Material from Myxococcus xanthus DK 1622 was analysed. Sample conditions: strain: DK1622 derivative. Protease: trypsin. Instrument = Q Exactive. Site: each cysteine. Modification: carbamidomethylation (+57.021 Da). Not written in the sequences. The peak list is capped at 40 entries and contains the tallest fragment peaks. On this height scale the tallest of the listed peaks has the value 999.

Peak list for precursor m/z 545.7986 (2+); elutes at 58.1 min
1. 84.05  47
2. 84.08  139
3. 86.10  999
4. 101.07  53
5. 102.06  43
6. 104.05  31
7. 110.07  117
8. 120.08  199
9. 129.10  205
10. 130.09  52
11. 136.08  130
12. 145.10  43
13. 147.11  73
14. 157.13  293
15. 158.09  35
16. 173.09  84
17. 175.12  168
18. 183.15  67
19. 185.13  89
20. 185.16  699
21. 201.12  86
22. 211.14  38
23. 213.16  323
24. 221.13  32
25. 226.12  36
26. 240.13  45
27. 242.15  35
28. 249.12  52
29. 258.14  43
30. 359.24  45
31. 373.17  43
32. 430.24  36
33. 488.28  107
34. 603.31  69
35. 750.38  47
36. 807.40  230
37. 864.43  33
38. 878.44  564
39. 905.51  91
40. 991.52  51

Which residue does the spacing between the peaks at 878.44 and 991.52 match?
They sit 113.08 apart, and that matches leucine or isoleucine (L/I) (residue mass 113.08).

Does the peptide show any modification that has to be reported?
No, nothing to report.

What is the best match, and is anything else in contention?
VLAGFDELAR
Confidence: 99%

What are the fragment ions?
{"imm E-H2O": 84.05, "imm L/I": 86.10, "imm E": 102.06, "imm F": 120.08, "LA-CO internal": 157.13, "y1-NH3": 158.09, "y1": 175.12, "LA internal": 185.13, "a2": 185.16, "b2": 213.16, "LAG internal": 242.15, "y3": 359.24, "b5": 488.28, "b6": 603.31, "y6": 750.38, "y7": 807.40, "y8": 878.44, "y9": 991.52}

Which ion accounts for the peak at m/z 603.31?
The peak at m/z 603.31 belongs to b6, i.e. the first 6 residues (VLAGFD), charge 1+.

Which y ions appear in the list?
y1, y3, y6, y7, y8 and y9.